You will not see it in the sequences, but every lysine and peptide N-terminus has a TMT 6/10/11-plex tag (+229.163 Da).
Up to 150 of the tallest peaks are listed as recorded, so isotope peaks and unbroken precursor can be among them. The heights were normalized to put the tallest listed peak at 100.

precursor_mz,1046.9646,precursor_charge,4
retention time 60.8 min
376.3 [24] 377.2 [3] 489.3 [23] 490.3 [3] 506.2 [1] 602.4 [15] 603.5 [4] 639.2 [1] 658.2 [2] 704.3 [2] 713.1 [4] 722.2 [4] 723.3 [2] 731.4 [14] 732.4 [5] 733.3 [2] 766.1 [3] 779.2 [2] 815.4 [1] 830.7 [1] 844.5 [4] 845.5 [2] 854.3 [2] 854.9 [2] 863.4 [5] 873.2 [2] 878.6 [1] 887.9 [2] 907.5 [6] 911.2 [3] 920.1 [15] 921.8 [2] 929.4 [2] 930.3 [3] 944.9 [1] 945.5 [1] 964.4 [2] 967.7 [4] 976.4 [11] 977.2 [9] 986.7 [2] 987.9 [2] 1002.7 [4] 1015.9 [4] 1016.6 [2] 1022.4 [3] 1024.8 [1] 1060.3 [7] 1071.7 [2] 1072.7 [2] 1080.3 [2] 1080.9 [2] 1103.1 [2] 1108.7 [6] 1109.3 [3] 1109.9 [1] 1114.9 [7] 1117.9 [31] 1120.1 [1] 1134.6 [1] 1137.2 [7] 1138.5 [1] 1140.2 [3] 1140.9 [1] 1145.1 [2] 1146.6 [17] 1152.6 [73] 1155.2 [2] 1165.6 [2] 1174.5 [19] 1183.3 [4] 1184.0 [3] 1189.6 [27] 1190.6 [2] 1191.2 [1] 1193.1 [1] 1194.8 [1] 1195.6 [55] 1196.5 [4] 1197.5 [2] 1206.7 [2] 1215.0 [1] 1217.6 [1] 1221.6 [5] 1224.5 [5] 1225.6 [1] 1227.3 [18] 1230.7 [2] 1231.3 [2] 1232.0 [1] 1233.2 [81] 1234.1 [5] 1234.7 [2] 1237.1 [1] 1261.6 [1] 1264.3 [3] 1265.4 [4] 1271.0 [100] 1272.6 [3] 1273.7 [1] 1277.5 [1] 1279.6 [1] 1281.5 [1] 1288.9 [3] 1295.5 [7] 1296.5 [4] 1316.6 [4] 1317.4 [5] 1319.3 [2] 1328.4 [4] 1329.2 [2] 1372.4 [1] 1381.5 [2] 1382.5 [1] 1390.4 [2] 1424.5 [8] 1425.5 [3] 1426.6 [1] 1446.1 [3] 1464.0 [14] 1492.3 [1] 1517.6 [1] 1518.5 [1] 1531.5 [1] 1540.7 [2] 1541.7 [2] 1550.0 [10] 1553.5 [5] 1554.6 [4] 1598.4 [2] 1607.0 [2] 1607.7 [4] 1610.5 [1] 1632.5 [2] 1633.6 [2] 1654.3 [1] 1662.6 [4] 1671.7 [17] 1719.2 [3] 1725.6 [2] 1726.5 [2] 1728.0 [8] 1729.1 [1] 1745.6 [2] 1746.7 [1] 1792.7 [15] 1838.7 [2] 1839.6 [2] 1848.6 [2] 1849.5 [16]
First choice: M(ox)ESEGGADDSAEEGDLLDDDDNEDRGDDQLELIK (confidence 99%)
Monoisotopic mass: 4183.8389 Da | Precursor mass error: -2.3 ppm | Matched intensity: 31% | Backbone bonds with an ion: 19 of 33 | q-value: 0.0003 | Precursor neutral mass: 4183.829 Da
Fragment assignments: y(1)+ 376.3; y(2)+ 489.3; y(2)+ iso1 490.3; y(3)+ 602.4; y(3)+ iso1 603.5; b(4)+ 722.2; b(4)+ iso1 723.3; y(4)+ 731.4; y(4)+ iso1 732.4; b(5)+ 779.2; y(5)+ 844.5; y(5)+ iso1 845.5; b(7)+ 907.5; b(16)++ 920.1; b(17)++ 976.4; b(8)+ 1022.4; y(17)++ 1117.9; y(18)++ 1174.5; b(10)+ 1224.5; b(10)+ iso1 1225.6; y(32)+++ 1227.3; y(19)++ 1230.7; b(11)+ 1295.5; b(11)+ iso1 1296.5; y(21)++ 1316.6; b(12)+ 1424.5; b(12)+ iso1 1425.5; b(25)++ 1464.0; b(27)++ 1550.0; b(13)+ 1553.5; b(13)+ iso1 1554.6; b(31)++ 1792.7

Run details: The origin of the sample is Homo sapiens. Sample conditions: material: nuclear lysate; extract: streptavidin enrichment of biotin-tagged chromatin proteins. Digestion was done with trypsin. Instrument used: LTQ Orbitrap. Fragmentation used: CID. Fragment masses are of low resolution, good to about 0.5 m/z.